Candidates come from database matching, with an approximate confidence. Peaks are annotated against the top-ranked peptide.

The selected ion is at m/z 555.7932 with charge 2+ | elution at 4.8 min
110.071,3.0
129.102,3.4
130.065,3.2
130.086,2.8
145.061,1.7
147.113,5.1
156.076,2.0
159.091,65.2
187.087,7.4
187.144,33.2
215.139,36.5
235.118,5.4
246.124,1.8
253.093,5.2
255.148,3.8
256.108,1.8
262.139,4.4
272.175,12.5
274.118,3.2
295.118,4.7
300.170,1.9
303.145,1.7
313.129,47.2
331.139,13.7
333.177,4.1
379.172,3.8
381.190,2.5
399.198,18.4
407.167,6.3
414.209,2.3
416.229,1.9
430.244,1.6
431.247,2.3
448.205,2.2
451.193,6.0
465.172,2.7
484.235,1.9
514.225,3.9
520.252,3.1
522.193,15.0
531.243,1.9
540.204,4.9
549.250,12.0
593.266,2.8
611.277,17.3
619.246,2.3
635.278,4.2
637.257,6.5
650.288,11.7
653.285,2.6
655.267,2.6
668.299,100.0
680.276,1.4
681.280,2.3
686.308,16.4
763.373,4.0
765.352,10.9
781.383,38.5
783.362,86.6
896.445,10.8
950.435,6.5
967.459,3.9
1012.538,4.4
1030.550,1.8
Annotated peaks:
147.113: y1
333.177: y3
448.205: y4
549.250: y5
686.308: y6
783.362: y7
896.445: y8
215.139: b2
129.102: y1-H2O
130.086: y1-NH3
531.243: y5-H2O
668.299: y6-H2O
765.352: y7-H2O
187.144: a2
235.118: int. PH
451.193: int. PHTD
637.257: int. PHTDGE
110.071: Imm-H
Possible identities:
  TLIPHTDGEK (0.99)
Formula: C48H79N13O17
Calculated mass: 1109.5717 Da
Error: +0.1 ppm
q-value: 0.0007
Residues the ladder does not order: T1-L2, G8-E9

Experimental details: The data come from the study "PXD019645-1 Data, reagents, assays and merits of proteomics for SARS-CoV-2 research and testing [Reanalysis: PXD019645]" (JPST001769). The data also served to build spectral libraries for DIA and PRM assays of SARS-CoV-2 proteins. Protein cleavage by trypsin. Acquired on Orbitrap Fusion Lumos.